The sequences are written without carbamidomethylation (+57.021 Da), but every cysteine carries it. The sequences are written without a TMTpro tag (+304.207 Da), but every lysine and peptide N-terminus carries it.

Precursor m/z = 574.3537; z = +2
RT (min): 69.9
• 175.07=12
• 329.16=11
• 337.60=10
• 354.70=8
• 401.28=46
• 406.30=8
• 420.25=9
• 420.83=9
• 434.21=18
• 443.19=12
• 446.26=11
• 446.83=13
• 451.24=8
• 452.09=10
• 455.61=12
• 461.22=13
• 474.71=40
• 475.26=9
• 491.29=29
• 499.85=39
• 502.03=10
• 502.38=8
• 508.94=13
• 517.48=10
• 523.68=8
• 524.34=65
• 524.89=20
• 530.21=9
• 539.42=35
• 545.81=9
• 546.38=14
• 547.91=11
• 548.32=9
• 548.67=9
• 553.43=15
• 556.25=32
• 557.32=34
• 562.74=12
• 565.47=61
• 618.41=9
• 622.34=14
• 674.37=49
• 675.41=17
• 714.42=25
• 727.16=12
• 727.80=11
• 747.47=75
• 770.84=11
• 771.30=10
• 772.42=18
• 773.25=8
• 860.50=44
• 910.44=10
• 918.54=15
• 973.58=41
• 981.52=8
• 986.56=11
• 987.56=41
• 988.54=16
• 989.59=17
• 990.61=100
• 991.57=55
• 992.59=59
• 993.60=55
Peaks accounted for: 175.07 = y1; 401.28 = y3; 530.21 = y4; 714.42 = y6; 434.21 = b1; 618.41 = b3; 747.47 = b4; 860.50 = b5; 973.58 = b6; 406.30 = a1; 565.47 = precursor-H2O++
Peptide: EALEIIR, probability 95%
Modifications: only the fixed ones; Theoretical neutral mass: 1146.6933 Da; Precursor error: -0.4 ppm; Share of listed intensity explained: 24%; Cleavages seen: 5 of 6; Protein: Luciferase-like domain-containing protein (KY5_7573, A0A291QLK5); Species: Streptomyces formicae; Residues the ladder does not order: A2-L3

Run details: The sample under study is from Streptomyces formicae. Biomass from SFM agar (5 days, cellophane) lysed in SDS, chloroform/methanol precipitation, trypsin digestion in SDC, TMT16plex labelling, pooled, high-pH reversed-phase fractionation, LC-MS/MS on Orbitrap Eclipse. Conditions of this sample: material: whole-cell biomass; medium: SFM agar; time: 5 days growth. Protease: trypsin. Instrument used: Orbitrap Eclipse. Fragmentation used: CID. MS2 resolution: low (0.5 m/z tolerance).